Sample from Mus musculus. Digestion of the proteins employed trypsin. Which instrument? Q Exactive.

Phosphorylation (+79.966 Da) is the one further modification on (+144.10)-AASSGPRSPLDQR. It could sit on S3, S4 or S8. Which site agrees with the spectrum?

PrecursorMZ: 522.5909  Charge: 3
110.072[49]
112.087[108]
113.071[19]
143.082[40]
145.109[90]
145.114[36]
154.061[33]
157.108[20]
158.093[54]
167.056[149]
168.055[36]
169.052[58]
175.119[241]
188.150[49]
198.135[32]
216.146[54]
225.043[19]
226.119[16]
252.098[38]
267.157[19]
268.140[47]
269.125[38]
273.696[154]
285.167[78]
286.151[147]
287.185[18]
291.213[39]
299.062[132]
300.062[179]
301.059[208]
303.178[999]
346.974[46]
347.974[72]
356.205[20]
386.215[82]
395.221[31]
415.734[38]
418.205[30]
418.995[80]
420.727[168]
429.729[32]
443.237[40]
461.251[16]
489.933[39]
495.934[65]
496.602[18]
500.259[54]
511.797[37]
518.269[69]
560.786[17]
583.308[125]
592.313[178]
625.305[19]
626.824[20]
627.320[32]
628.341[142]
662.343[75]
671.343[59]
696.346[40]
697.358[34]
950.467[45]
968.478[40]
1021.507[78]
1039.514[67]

Position of the modification: S8. Written out: (+144.10)-AASSGPRS(+79.97)PLDQR. S8 fits b7++ at 386.215, b4+ at 461.251 and b5+ at 518.269; the alternative, S4, fails to. Take b7++ at 386.215, b4+ at 461.251 and b5+ at 518.269: this evidence fits S8 and not S3.

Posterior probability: 0.99
Marked peaks: {"y1+": 175.119, "y2+": 303.178, "y3+": 418.205, "y5+": 628.341, "b1+": 216.146, "b2+": 287.185, "b4+": 461.251, "b5+": 518.269, "b7++": 386.215, "y1-H2O+": 157.108, "y1-NH3+": 158.093, "y2-H2O+": 285.167, "y2-NH3+": 286.151, "y6-H3PO4+": 697.358, "y12-H3PO4++": 626.824, "b3-H2O+": 356.205, "b4-H2O+": 443.237, "b5-H2O+": 500.259, "b8-H3PO4++": 420.727, "b11-H3PO4++": 583.308, "a1+": 188.150, "parent-H3PO4+++": 489.933, "imm R-NH3": 112.087, "intact tag": 145.109}